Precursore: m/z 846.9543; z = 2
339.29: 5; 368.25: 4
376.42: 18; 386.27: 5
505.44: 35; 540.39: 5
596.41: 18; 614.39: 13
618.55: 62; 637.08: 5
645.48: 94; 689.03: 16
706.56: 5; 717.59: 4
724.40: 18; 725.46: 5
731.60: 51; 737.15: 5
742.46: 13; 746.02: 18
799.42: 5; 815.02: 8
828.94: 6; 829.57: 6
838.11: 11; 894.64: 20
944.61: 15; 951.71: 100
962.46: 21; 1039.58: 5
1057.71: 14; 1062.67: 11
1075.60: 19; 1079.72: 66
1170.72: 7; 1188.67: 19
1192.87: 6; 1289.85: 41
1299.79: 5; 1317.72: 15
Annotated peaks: 376.42 = y1 +K(+229.16), 505.44 = y2 +E, 618.55 = y3 +I, 731.60 = y4 +I, 894.64 = y5 +Y, 951.71 = y6 +G, 1079.72 = y7 +Q, 540.39 = y7²⁺, 1192.87 = y8 +I, 1289.85 = y9 +P, 645.48 = y9²⁺, 689.03 = y10²⁺ +S, 717.59 = y11²⁺ +G, 746.02 = y12²⁺ +G, 614.39 = b7, 742.46 = b8 +Q, 799.42 = b9 +G, 962.46 = b10 +Y, 1075.60 = b11 +I, 1188.67 = b12 +I, 1317.72 = b13 +E, 1062.67 = y7-NH3, 737.15 = y12-H2O²⁺, 386.27 = b5-H2O, 596.41 = b7-H2O, 724.40 = b8-H2O, 944.61 = b10-H2O, 1057.71 = b11-H2O, 1170.72 = b12-H2O, 1299.79 = b13-H2O, 838.11 = p-H2O²⁺
Candidate: SDGGSPIQGYIIEK(+229.16)
How sure: 0.99
Molecular formula: C72[13C]4H122N17[15N]O25 | Error: +0.4 ppm | Cleavages seen: 12 of 13 | From protein: Titin (Ttn, A2ASS6) | Residues: 17109-17122 | Stretches of unproven order: S1-D2

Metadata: Source organism: Mus musculus. The protease used was trypsin. Note that the data were acquired on Orbitrap Fusion with CID fragmentation. Expect fragment mass errors of up to 0.5 m/z.